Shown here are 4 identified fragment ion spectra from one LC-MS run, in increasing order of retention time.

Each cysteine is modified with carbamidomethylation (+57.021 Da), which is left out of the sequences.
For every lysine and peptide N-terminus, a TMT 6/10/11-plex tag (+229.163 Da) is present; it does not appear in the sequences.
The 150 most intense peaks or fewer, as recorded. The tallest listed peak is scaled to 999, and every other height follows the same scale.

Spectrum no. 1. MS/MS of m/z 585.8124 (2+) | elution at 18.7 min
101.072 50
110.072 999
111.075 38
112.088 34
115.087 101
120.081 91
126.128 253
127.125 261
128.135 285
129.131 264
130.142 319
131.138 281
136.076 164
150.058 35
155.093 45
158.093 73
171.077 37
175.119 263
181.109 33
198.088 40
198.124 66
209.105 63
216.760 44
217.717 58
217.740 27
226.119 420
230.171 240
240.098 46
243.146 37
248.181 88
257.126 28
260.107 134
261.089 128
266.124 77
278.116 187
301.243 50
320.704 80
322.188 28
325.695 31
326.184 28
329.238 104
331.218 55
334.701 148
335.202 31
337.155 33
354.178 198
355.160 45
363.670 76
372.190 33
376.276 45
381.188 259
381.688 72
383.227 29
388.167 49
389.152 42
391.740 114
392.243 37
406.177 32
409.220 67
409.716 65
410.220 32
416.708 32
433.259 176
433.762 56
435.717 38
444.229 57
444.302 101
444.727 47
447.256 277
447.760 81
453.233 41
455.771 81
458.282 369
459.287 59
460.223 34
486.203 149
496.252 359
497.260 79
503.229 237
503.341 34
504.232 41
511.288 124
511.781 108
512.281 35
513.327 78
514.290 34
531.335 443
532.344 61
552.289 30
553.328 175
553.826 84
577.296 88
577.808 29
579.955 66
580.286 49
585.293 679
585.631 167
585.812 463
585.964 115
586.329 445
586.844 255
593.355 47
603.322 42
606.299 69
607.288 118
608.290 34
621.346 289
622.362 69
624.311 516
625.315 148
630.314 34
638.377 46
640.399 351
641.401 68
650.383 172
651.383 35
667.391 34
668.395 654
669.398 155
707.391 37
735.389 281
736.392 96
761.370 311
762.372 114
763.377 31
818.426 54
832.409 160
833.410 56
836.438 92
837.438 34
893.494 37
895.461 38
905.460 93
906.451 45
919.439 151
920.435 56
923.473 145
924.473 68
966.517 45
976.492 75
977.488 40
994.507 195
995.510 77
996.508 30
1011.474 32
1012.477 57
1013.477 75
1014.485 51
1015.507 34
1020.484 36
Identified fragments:
150.06,y1
278.12,y2
406.18,y3
503.23,y4
331.22,b1
444.30,b2
531.34,b3
668.40,b4
334.70,b4^2+
383.23,b5^2+
447.26,b6^2+
511.29,b7^2+
260.11,y2-H2O
261.09,y2-NH3
388.17,y3-H2O
389.15,y3-NH3
486.20,y4-NH3
355.16,y6-H2O^2+
513.33,b3-H2O
650.38,b4-H2O
325.70,b4-H2O^2+
503.34,a3
640.40,a4
577.30,prec-NH3^2+
585.81,prec^2+
354.18,int(PQQ)
101.07,imm. Q
110.07,imm. H
230.17,intact tag
126.13,tag reporter
127.13,tag reporter
128.14,tag reporter
129.13,tag reporter
130.14,tag reporter
131.14,tag reporter
111.08,imm. H isotope
335.20,b4^2+ isotope
447.76,b6^2+ isotope
504.23,y4 isotope
532.34,b3 isotope
641.40,a4 isotope
651.38,b4-H2O isotope
669.40,b4 isotope
Candidate: TLSHPQQM
Certainty: 0.99
Mods: only the fixed ones | Chemical formula: C47[13C]4H84N13[15N]O15S | Monoisotopic mass: 1169.6066 Da

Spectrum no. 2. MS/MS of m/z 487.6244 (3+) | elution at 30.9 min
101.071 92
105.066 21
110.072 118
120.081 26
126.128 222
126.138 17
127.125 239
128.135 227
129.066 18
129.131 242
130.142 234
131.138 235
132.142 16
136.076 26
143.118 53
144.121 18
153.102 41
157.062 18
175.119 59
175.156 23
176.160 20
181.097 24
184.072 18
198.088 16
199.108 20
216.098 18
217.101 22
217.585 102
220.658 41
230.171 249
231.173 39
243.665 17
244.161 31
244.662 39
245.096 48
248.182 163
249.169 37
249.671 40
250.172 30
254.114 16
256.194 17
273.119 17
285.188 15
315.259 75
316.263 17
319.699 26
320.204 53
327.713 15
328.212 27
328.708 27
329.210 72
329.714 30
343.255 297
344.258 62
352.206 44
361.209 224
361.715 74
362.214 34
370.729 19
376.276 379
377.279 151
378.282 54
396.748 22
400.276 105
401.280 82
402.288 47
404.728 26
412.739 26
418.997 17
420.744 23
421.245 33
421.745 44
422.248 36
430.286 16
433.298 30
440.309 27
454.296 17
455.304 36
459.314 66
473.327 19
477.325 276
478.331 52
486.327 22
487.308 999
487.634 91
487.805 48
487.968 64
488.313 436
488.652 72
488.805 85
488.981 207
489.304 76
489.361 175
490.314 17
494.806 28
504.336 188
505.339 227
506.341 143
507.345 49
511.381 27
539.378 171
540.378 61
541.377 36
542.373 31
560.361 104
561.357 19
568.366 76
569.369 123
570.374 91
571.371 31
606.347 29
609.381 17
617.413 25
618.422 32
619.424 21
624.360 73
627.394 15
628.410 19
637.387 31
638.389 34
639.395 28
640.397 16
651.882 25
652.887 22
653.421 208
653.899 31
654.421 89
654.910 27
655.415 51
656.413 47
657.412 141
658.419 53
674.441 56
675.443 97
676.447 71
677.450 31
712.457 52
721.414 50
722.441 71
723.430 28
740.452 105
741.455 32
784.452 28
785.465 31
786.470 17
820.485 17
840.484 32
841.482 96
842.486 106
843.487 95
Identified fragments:
376.28,y1
477.33,y2
624.36,y3
721.41,y4
361.21,y4^2+
404.73,y5^2+
343.26,b1
440.31,b2
539.38,b3
653.42,b4
740.45,b5
459.31,y2-H2O
560.36,y3-CH4SO
606.35,y3-H2O
657.41,y4-CH4SO
329.21,y4-CH4SO^2+
352.21,y4-H2O^2+
722.44,b5-H2O
723.43,b5-NH3
820.49,b6-NH3
315.26,a1
511.38,a3
712.46,a5
230.17,intact tag
126.13,tag reporter
127.13,tag reporter
128.14,tag reporter
129.13,tag reporter
130.14,tag reporter
131.14,tag reporter
132.14,tag reporter isotope
231.17,intact tag isotope
316.26,a1 isotope
329.71,y4-CH4SO^2+ isotope
344.26,b1 isotope
377.28,y1 isotope
378.28,y1 2nd isotope
478.33,y2 isotope
540.38,b3 isotope
541.38,b3 2nd isotope
654.42,b4 isotope
658.42,y4-CH4SO isotope
741.46,b5 isotope
Candidate: LPVNSPM[Oxidation]TK
Certainty: 0.98
Mods: oxidation on M7 | Chemical formula: C59[13C]8H115N13[15N]2O18S | Monoisotopic mass: 1459.8474 Da | Source protein: Chromogranin-A (Chga, P10354)

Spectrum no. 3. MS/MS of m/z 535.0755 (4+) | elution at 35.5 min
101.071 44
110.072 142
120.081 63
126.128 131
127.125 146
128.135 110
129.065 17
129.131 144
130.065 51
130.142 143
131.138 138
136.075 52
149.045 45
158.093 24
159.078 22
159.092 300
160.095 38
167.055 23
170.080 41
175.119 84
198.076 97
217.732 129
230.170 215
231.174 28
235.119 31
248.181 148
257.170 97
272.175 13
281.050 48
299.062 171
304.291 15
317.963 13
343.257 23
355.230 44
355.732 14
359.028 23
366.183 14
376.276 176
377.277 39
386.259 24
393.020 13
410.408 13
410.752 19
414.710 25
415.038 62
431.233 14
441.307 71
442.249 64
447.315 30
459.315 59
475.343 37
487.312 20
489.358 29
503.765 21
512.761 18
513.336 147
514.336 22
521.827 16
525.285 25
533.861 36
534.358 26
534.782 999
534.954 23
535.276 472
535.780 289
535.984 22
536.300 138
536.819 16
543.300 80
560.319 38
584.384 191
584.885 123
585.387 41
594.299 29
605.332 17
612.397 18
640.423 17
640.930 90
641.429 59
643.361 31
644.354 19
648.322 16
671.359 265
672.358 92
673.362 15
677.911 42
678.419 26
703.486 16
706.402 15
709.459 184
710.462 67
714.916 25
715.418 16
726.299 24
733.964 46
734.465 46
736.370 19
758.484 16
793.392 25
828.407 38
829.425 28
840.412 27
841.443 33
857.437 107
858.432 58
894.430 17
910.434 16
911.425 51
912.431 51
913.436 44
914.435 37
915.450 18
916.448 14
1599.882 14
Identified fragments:
376.28,y1
513.34,y2
257.17,y2^2+
612.40,y3
709.46,y4
355.23,y4^2+
584.38,y6^2+
640.93,y7^2+
733.96,y8^2+
442.25,b2
543.30,b3
671.36,b4
857.44,b5
714.92,b8^2+
525.29,b3-H2O
840.41,b5-NH3
706.40,b8-NH3^2+
643.36,a4
459.32,int(TK)
101.07,imm. Q
110.07,imm. H
159.09,imm. W
230.17,intact tag
126.13,tag reporter
127.13,tag reporter
128.14,tag reporter
129.13,tag reporter
130.14,tag reporter
131.14,tag reporter
160.10,imm. W isotope
231.17,intact tag isotope
355.73,y4^2+ isotope
377.28,y1 isotope
514.34,y2 isotope
584.89,y6^2+ isotope
585.39,y6^2+ 2nd isotope
641.43,y7^2+ isotope
672.36,b4 isotope
673.36,b4 2nd isotope
710.46,y4 isotope
715.42,b8^2+ isotope
734.47,y8^2+ isotope
Candidate: PDTQWITKPVHK
Certainty: 0.99
Mods: only the fixed ones | Chemical formula: C91[13C]12H164N21[15N]3O24 | Monoisotopic mass: 2136.2664 Da

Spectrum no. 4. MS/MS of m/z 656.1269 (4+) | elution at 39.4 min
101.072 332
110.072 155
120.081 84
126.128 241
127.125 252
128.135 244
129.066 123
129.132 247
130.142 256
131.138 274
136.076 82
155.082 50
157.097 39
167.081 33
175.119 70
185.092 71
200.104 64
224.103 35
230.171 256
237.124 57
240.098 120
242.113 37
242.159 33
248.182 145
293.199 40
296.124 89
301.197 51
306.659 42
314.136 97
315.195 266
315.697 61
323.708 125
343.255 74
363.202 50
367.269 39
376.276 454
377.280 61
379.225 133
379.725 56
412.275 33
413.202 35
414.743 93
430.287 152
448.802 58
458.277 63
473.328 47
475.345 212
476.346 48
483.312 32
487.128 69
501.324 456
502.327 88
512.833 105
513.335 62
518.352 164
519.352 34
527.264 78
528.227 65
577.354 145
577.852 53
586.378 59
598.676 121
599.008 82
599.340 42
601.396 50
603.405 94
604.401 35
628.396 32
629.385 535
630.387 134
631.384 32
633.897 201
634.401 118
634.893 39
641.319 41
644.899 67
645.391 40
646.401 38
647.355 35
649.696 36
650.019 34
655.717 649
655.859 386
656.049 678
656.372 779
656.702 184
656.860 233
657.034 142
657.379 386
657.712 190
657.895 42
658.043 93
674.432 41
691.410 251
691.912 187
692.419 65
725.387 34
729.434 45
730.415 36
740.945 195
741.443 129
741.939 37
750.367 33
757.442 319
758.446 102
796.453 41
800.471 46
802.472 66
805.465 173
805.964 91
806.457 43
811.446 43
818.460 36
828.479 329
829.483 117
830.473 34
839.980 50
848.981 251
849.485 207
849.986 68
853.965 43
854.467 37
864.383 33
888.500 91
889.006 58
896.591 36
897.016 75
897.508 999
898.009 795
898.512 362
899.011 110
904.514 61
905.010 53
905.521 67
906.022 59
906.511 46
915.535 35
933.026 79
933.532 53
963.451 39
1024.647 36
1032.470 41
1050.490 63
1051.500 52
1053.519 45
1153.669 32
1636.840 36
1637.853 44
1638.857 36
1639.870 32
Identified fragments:
376.28,y1
367.27,y2^2+
896.59,y3
448.80,y3^2+
512.83,y4^2+
577.35,y5^2+
633.90,y6^2+
691.41,y7^2+
740.95,y8^2+
805.47,y9^2+
848.98,y10^2+
897.51,y11^2+
598.68,y11^3+
933.03,y12^2+
343.26,b1
430.29,b2
501.32,b3
629.39,b4
757.44,b5
828.48,b6
796.45,y9-H2O^2+
839.98,y10-H2O^2+
888.50,y11-H2O^2+
412.28,b2-H2O
483.31,b3-H2O
811.45,b6-NH3
473.33,a3
157.10,int(PS-CO)
167.08,int(PS-H2O)
185.09,int(PS)
200.10,int(AQ)
296.12,int(PSE-H2O)
314.14,int(PSE)
413.20,int(PSEV)
641.32,int(PSEVDL)
101.07,imm. Q
136.08,imm. Y
230.17,intact tag
126.13,tag reporter
127.13,tag reporter
128.14,tag reporter
129.13,tag reporter
130.14,tag reporter
131.14,tag reporter
377.28,y1 isotope
502.33,b3 isotope
513.34,y4^2+ isotope
577.85,y5^2+ isotope
599.01,y11^3+ isotope
599.34,y11^3+ 2nd isotope
630.39,b4 isotope
634.40,y6^2+ isotope
691.91,y7^2+ isotope
692.42,y7^2+ 2nd isotope
741.44,y8^2+ isotope
741.94,y8^2+ 2nd isotope
758.45,b5 isotope
805.96,y9^2+ isotope
829.48,b6 isotope
849.49,y10^2+ isotope
849.99,y10^2+ 2nd isotope
889.01,y11-H2O^2+ isotope
898.01,y11^2+ isotope
898.51,y11^2+ 2nd isotope
899.01,y11^2+ 3rd isotope
933.53,y12^2+ isotope
Candidate: ISAQQAPSEVDLEQYKK
Certainty: 0.99
Mods: only the fixed ones | Chemical formula: C108[13C]12H196N25[15N]3O36 | Monoisotopic mass: 2620.4681 Da | Source protein: Sec1 family domain-containing protein 1 (Scfd1, Q62991)

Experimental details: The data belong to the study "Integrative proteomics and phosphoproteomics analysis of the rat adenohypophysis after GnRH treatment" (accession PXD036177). Origin (species): Rattus norvegicus. Protein digestion was performed with trypsin. MS/MS on Q Exactive HF, fragmentation by HCD.